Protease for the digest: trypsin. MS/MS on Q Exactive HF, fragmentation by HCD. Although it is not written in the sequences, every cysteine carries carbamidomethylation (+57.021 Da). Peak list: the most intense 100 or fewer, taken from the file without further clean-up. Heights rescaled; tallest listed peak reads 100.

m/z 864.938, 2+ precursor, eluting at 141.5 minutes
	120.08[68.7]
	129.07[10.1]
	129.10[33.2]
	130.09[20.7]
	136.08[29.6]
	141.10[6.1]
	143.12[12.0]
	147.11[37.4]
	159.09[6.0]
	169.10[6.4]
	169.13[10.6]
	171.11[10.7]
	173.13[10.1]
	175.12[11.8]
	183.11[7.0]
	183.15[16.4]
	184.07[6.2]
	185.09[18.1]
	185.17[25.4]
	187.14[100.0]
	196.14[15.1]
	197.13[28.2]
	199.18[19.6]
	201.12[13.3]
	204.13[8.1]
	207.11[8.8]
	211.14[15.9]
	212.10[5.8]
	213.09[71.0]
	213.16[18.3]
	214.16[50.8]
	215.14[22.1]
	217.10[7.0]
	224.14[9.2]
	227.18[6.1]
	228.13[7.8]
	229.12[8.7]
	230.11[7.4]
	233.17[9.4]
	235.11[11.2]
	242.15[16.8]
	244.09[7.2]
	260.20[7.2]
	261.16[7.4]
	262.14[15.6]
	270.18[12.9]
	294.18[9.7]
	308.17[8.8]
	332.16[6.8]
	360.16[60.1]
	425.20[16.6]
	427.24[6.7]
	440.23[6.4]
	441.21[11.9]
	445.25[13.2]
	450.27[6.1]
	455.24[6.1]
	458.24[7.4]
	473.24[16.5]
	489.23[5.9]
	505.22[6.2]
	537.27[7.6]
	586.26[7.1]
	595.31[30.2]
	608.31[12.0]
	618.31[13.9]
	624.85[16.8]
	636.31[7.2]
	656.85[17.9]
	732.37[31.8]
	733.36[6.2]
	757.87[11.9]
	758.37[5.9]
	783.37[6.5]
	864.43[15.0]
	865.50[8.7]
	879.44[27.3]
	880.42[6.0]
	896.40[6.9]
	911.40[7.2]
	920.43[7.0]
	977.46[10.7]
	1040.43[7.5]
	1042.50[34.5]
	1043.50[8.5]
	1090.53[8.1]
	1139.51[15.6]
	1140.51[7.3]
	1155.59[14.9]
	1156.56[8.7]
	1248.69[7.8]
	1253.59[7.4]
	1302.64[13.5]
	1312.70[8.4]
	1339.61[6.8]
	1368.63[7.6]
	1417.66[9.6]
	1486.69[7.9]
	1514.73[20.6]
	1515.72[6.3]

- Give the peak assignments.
  187.14 → a2
120.08 → F immonium
360.16 → int(PDF)
147.11 → y1
1042.50 → y8
129.10 → y1-H2O
732.37 → y6
595.31 → y5
136.08 → Y immonium
197.13 → b2-H2O
879.44 → y7
215.14 → b2
130.09 → y1-NH3
1514.73 → y12
425.20 → y3
473.24 → int(LPDF)
262.14 → y2
1155.59 → y9
1302.64 → y10
757.87 → y12^2
294.18 → b3-H2O
1417.66 → y11
308.17 → int(HGI)
1043.50 → y8+i
783.37 → int(PDFLYF)
440.23 → y7^2
505.22 → int(YFHG)
455.24 → int(FHGI)
758.37 → y12^2+i

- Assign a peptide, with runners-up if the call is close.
  TLPDFLYFHGIYDK
Match confidence: 0.99

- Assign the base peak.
  It is a2 at m/z 187.14: the first 2 residues (TL), charge 1+, minus CO.

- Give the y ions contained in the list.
  y1, y2, y3, y5, y6, y7, y8, y9, y10, y11 and y12.

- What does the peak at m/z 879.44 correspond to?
  Ion y7 is the peak at m/z 879.44: the last 7 residues (FHGIYDK), charge 1+.